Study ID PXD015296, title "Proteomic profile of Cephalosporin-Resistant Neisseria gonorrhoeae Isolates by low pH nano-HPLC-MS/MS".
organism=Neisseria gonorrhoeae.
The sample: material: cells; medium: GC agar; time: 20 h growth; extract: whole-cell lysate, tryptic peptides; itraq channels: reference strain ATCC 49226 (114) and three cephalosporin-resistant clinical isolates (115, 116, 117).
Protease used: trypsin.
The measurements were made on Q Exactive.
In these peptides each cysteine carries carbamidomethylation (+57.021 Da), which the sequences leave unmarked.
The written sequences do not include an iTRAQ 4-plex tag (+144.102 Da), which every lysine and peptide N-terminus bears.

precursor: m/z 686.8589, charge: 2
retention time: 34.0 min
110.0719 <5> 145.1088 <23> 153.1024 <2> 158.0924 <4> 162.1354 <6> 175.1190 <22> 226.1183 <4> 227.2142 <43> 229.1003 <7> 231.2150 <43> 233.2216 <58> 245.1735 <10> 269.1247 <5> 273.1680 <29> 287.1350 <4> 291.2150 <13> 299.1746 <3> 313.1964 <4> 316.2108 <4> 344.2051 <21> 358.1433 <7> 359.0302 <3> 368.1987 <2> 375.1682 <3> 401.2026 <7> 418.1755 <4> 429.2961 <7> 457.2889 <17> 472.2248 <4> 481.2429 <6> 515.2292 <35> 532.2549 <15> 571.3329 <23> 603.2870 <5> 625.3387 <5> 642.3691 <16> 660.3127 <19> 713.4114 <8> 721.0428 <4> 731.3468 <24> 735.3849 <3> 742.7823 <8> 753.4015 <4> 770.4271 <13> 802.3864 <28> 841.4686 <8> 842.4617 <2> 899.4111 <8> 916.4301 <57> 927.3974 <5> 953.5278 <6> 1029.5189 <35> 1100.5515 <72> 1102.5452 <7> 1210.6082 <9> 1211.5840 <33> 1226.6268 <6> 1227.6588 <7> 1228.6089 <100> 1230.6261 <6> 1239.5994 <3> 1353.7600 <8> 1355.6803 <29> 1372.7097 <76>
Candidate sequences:
- QALNAAGAPMER: 99%
Modifications: only the fixed ones
Molecular formula: C54[13C]3H97N18[15N]O18S
Calculated mass: 1371.7051 Da
Intensity explained: 58%
Backbone bonds with an ion: 9 of 11
Taxon: Neisseria gonorrhoeae
Peak assignments:
mz,ion
175.1190,y1
532.2549,y4
603.2870,y5
660.3127,y6
731.3468,y7
802.3864,y8
916.4301,y9
1029.5189,y10
1100.5515,y11
273.1680,b1
344.2051,b2
457.2889,b3
571.3329,b4
642.3691,b5
713.4114,b6
770.4271,b7
841.4686,b8
158.0924,y1-NH3
287.1350,y2-NH3
418.1755,y3-NH3
515.2292,y4-NH3
899.4111,y9-NH3
625.3387,b5-NH3
753.4015,b7-NH3
245.1735,a1
316.2108,a2
429.2961,a3
1372.7097,p
226.1183,int GAP
229.1003,int PM
358.1433,int PME
145.1088,tag ion